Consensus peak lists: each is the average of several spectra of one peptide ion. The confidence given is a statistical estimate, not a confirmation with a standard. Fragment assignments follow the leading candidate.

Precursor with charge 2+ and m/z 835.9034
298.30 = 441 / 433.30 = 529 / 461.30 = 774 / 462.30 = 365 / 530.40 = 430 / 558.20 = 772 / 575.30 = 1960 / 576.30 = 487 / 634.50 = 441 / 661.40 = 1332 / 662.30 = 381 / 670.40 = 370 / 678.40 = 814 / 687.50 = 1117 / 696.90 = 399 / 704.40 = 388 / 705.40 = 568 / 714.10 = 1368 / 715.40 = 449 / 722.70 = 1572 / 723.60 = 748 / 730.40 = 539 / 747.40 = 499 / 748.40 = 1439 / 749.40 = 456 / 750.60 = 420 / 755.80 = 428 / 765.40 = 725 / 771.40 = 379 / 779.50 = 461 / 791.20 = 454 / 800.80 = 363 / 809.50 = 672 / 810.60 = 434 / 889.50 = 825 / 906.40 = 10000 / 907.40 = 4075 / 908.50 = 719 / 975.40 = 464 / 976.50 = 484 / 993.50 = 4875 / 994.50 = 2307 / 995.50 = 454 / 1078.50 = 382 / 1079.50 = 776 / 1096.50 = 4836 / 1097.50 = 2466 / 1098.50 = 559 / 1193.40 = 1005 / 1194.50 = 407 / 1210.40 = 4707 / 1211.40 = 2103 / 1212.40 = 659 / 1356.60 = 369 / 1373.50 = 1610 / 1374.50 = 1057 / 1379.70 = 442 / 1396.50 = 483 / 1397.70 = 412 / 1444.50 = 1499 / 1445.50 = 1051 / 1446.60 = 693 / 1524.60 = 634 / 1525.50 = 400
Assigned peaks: 809.50 y6+; 906.40 y7+; 993.50 y8+; 1096.50 y9+; 1210.40 y10+; 1373.50 y11+; 687.50 y11++; 1444.50 y12+; 722.70 y12++; 779.50 y13++; 298.30 b3+; 678.40 b6+; 765.40 b7+; 1396.50 b12+; 1524.60 b13+; 704.40 y5-H2O+; 705.40 y5-NH3+; 889.50 y7-NH3+; 975.40 y8-H2O+; 976.50 y8-NH3+; 1356.60 y11-NH3+; 714.10 y12-H2O++; 661.40 b6-NH3+; 747.40 b7-H2O+; 748.40 b7-NH3+; 1379.70 b12-NH3+; 433.30 a4+; 575.30 y4+ or b5+; 1193.40 b11-NH3+ or y10-NH3+; 662.30 b6-NH3+ 13C; 749.40 b7-NH3+ 13C; 810.60 y6+ 13C; 907.40 y7+ 13C; 994.50 y8+ 13C; 1097.50 y9+ 13C; 1211.40 y10+ 13C; 1374.50 y11+ 13C; 1397.70 b12+ 13C; 1445.50 y12+ 13C; 1525.50 b13+ 13C
Best match: LLAYNCSPSFNWQK
Confidence: firm, 99%
Modified residues: none
Theoretical neutral mass: 1669.7923 Da
Bonds covered: 10 of 13
Protein's organism: Escherichia coli
Stretches of unproven order: S9-W12

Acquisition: Source organism: Escherichia coli. The spectra were recorded with CID fragmentation. MS2 resolution: low (0.5 m/z tolerance).